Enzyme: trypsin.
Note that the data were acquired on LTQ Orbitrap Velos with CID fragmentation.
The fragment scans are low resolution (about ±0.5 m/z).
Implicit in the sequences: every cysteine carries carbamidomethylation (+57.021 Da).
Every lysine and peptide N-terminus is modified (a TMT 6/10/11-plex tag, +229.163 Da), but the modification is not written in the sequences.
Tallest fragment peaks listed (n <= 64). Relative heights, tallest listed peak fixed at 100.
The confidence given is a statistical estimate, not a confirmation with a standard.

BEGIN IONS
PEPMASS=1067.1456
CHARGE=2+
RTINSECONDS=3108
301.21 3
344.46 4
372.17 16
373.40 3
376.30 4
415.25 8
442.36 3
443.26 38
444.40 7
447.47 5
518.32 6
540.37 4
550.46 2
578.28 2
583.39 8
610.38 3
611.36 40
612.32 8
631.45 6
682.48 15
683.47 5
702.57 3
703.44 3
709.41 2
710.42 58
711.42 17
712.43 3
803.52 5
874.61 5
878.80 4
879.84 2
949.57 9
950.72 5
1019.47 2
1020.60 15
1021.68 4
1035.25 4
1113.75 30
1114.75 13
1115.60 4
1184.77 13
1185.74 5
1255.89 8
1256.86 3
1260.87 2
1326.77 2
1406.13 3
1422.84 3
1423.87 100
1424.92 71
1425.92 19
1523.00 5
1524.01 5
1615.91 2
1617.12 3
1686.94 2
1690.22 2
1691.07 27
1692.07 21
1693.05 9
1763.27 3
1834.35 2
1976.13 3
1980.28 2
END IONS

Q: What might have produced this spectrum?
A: AAAPAVPAAAPAAATAIAAK, 99%

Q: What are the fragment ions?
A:
mz,ion
301.21,b1
372.17,b2
376.30,y1
415.25,a3
443.26,b3
444.40,b3 M+1
447.47,y2
518.32,y3
540.37,b4
583.39,a5
611.36,b5
612.32,b5 M+1
631.45,y4
682.48,a6
702.57,y5
710.42,b6
711.42,b6 M+1
803.52,y6
874.61,y7
949.57,b9
950.72,b9 M+1
1020.60,b10
1021.68,b10 M+1
1113.75,y10
1114.75,y10 M+1
1184.77,y11
1185.74,y11 M+1
1255.89,y12
1256.86,y12 M+1
1326.77,y13
1423.87,y14
1424.92,y14 M+1
1523.00,y15
1524.01,y15 M+1
1615.91,b17
1686.94,b18
1691.07,y17
1692.07,y17 M+1

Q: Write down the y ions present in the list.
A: y1, y2, y3, y4, y5, y6, y7, y10, y11, y12, y13, y14, y15 and y17.